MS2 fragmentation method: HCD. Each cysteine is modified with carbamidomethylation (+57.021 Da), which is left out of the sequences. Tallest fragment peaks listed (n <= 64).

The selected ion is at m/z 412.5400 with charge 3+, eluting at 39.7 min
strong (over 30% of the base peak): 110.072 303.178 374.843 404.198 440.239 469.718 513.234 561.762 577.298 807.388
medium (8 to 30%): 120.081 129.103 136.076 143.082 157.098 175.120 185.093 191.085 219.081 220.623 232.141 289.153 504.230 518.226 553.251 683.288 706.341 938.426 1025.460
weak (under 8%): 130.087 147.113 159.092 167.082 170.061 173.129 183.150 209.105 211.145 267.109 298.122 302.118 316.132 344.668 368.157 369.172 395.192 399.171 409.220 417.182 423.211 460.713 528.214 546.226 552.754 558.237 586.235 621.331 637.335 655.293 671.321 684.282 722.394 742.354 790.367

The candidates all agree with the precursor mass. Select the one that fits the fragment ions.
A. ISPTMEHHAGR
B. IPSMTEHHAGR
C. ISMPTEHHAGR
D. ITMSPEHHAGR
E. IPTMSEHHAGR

B fits best. The number of matched b and y ions is 11 for A, 16 for B, 11 for C, 9 for D and 12 for E.

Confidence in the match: 0.99
Fragment ions:
513.234 y9++
440.239 y4+
374.843 y10+++
561.762 y10++
303.178 y3+
577.298 y5+
807.388 y7+
469.718 y8++
110.072 Imm-H
404.198 y7++
220.623 y4++
289.153 y5++
706.341 y6+
504.230 y9-H2O++
185.093 int. PS
232.141 y2+
1025.460 y9+
157.098 int. PS-CO
175.120 y1+
938.426 y8+
191.085 int. SM-CO
553.251 y10-NH3++
683.288 int. PSMTEH
219.081 int. SM
552.754 y10-H2O++
395.192 y7-H2O++
183.150 a2+
167.082 int. PS-H2O
460.713 y8-H2O++
298.122 int. PSM-H2O
209.105 int. HA
211.145 b2+
546.226 int. PSMTE
344.668 y6-H2O++
423.211 y4-NH3+
368.157 int. TEH
316.132 int. PSM
267.109 int. EH
790.367 y7-NH3+
417.182 int. PSMT